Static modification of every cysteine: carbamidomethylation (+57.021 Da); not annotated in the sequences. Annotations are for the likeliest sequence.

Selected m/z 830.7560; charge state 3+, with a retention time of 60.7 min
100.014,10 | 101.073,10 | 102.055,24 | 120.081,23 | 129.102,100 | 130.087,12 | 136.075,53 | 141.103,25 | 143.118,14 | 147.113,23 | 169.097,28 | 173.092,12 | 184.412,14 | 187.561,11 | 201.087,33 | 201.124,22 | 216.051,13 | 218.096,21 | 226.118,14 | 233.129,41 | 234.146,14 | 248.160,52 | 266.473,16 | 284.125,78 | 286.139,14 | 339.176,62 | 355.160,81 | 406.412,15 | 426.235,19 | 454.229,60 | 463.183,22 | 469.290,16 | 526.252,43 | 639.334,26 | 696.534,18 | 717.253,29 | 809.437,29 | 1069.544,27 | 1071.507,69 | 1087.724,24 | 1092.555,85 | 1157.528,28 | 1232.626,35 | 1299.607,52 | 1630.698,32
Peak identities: 147.113 y1, 248.160 y2, 526.252 y4, 639.334 y5, 809.437 y7, 1092.555 y10, 1071.507 b11, 1299.607 b13, 129.102 y1-H2O, 130.087 y1-NH3, 173.092 y3-H2O²⁺, 454.229 y8-NH3²⁺, 284.125 int PAD, 286.139 int DAV, 355.160 int PADA, 102.055 immonium E, 136.075 immonium Y
Best candidate: KLLPDGSMGGDVEVPADAVLYDTK (0.90)
Mods: none
Elemental formula: C109H176N26O38S
Theoretical neutral mass: 2489.2360 Da
Neutral mass: 2489.246 Da
Termini: one end was not made by the enzyme
Stretches of unproven order: K1-D11, V12-E13, P15-D17, A18-V19, Y21-D22

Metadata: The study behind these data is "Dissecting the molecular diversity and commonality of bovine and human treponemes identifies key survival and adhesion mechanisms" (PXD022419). Experimental condition: material: cell pellet. Digested with trypsin. The instrument in this experiment was Q Exactive.